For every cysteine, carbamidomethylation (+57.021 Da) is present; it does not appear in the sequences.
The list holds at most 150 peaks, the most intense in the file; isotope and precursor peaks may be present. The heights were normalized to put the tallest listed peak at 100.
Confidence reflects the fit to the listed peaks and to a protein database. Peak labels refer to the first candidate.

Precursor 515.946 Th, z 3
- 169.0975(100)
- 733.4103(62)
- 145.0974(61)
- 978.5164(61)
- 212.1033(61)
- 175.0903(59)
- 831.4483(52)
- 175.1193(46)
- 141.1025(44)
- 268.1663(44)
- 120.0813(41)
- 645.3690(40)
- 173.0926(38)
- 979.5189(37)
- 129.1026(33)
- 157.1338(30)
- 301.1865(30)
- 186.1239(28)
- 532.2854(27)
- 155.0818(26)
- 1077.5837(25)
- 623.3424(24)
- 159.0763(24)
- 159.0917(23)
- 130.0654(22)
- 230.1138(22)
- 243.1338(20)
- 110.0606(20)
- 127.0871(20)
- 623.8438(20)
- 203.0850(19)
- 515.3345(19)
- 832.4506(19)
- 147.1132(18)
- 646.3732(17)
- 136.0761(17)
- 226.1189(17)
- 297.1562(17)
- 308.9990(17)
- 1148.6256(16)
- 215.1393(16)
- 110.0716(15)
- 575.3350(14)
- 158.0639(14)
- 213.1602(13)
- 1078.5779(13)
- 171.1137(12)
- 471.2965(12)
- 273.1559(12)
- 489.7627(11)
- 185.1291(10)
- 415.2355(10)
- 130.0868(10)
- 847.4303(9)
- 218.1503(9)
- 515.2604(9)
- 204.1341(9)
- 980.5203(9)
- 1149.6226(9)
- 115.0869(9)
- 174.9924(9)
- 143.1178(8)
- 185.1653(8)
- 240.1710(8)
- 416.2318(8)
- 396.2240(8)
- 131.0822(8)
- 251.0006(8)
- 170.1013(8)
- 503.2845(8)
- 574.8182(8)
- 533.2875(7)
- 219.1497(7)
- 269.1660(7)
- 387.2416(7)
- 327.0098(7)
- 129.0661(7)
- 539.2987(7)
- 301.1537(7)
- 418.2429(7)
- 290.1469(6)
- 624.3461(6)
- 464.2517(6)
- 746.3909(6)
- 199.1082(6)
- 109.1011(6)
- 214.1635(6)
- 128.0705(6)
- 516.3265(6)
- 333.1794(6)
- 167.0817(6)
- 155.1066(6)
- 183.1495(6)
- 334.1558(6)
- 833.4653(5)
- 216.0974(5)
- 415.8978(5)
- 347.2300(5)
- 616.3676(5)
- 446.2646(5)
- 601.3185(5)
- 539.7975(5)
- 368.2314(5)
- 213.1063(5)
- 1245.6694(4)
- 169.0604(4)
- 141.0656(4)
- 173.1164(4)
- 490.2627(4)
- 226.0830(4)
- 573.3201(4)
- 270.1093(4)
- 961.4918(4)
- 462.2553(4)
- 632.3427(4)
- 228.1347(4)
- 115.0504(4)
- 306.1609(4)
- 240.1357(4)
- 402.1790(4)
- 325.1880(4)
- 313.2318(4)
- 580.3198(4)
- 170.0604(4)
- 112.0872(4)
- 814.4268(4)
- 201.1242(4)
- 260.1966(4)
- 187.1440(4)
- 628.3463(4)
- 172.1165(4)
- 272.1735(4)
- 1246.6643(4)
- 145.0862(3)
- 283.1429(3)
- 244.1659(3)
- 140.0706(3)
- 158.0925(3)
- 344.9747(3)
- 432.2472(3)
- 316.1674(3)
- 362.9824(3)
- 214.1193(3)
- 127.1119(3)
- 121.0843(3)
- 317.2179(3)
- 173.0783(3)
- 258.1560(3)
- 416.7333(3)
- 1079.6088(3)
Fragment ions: immonium R-NH3 at 112.0872, immonium F at 120.0813, immonium F M+1 at 121.0843, a2 at 145.0974, b2-H2O at 155.0818, y1-NH3 at 158.0925, immonium W at 159.0917, b2 at 173.0926, y1 at 175.1193, b3-H2O at 212.1033, b3-H2O M+1 at 213.1063, internal GAP at 226.1189, b3 at 230.1138, internal APA at 240.1357, internal PAV at 268.1663, a4 at 273.1559, b4-H2O at 283.1429, y2 at 290.1469, internal GAPA at 297.1562, b4 at 301.1537, internal PAVF at 415.2355, y6^2+ at 416.2318, y6^2+ M+1 at 416.7333, y3 at 418.2429, y7^2+ at 489.7627, y7^2+ M+1 at 490.2627, y4 at 532.2854, y4 M+1 at 533.2875, y8^2+ at 539.2987, y8^2+ M+1 at 539.7975, y9^2+ at 574.8182, internal PAVFW at 601.3185, y10^2+ at 623.3424, y10^2+ M+1 at 623.8438, y10^2+ M+2 at 624.3461, y5-NH3 at 628.3463, y5 at 645.3690, y5 M+1 at 646.3732, y6-NH3 at 814.4268, y6 at 831.4483, y6 M+1 at 832.4506, y7-NH3 at 961.4918, y7 at 978.5164, y7 M+1 at 979.5189, y7 M+2 at 980.5203, y8 at 1077.5837, y8 M+1 at 1078.5779, y9 at 1148.6256, y9 M+1 at 1149.6226, y10 at 1245.6694, y10 M+1 at 1246.6643
Plausible peptides:
1. ATGAPAVFWLNKDR - 99%
PTMs: none; Backbone bonds with an ion: 12 of 13; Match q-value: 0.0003; Protein: Isocitrate dehydrogenase [NADP] (idh, A0A0K2G8E9); Protein positions: 480-493; Organism: Nitrospira moscoviensis; Observed mass: 1544.816 Da; Order not shown by the fragments: A1-T2

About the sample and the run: The sample was taken from Nitrospira moscoviensis. Conditions of this sample: strain: M-1; genome: NZ_CP011801.1; material: cells; medium: NOB mineral salts medium with nitrite; setting: membrane bioreactor, steady state; extract: membrane protein fraction (DDM solubilised). Proteins were cut into peptides with trypsin. The data come from Q Exactive.